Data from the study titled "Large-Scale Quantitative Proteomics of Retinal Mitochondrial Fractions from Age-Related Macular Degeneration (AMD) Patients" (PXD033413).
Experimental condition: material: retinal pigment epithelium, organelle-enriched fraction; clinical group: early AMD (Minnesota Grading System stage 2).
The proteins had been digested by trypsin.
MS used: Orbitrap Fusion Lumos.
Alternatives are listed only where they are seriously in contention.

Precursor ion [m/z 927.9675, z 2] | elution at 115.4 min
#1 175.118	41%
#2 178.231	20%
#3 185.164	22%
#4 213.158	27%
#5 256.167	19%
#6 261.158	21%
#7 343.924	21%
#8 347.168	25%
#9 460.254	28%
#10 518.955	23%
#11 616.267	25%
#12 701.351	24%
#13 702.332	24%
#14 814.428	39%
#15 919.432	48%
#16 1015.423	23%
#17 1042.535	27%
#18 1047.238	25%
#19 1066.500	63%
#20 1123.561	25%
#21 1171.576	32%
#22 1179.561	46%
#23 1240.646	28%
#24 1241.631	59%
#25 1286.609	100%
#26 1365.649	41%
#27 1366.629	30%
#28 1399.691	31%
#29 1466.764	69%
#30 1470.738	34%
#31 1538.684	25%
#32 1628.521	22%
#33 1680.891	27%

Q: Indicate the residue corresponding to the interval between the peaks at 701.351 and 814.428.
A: The gap comes to 113.077. The residue that fits is leucine or isoleucine (L/I), residue mass 113.084.

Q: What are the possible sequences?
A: AALEAIDELDLFGAHGGR (99%)

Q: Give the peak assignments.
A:
  175.118 y1
  256.167 b3
  701.351 y7
  814.428 y8
  1042.535 y10
  1171.576 y11
  1286.609 y12
  1399.691 y13
  1470.738 y14
Probably mixed in: DMNQGELFDC(cam)ALLGDR (2+, m/z 927.41): y3 347.168, y8 919.432, y9 1066.500, y12 1365.649